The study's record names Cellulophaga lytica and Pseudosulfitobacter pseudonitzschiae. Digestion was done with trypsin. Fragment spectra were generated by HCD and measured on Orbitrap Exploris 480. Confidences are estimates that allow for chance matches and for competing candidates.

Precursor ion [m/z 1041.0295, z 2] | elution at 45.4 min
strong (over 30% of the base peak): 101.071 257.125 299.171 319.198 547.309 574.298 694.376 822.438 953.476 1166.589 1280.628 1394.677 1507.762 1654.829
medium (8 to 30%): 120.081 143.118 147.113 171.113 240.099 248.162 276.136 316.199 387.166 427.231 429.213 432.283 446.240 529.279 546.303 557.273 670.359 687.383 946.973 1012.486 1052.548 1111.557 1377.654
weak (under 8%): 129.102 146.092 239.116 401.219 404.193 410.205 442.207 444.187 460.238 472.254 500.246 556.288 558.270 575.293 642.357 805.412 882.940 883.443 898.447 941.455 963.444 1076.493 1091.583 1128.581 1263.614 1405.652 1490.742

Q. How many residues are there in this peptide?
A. Residue count: 18.

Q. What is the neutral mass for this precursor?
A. M = (m/z − 1.00728) × 2 = 2080.044 Da.

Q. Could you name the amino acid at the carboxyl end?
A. The residue is lysine (K).

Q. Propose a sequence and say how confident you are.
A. GLQQFINNNVMQFDLATK (confidence 99%)

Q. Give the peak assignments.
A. 1394.677 = y12, 953.476 = y8, 1507.762 = y13, 574.298 = b5, 694.376 = y6, 1280.628 = y11, 257.125 = QQ internal, 319.198 = y3, 822.438 = y7, 547.309 = y5, 1166.589 = y10, 1654.829 = y14, 101.071 = Q immonium, 299.171 = b3, 427.231 = b4, 1052.548 = y9, 248.162 = y2, 432.283 = y4, 557.273 = b5-NH3, 171.113 = b2, 143.118 = a2, 1377.654 = y12-NH3, 687.383 = b6, 147.113 = y1, 946.973 = y16-H2O²⁺, 546.303 = a5, 1111.557 = b10-NH3, 276.136 = QF internal, 120.081 = F immonium, 670.359 = b6-NH3, 1012.486 = b9-NH3, 805.412 = y7-NH3, 410.205 = b4-NH3, 883.443 = y15-H2O²⁺ isotope, 1490.742 = y13-NH3, 1263.614 = y11-NH3, 404.193 = QQF internal, 1128.581 = b10, 898.447 = b8-NH3, 129.102 = y1-H2O, 556.288 = b5-H2O, 882.940 = y15-H2O²⁺, 442.207 = NNNV internal

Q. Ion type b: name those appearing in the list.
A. b2, b3, b4, b5, b6 and b10.

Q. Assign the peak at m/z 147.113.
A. m/z 147.113 represents y1, namely the last residue (K), charge 1+.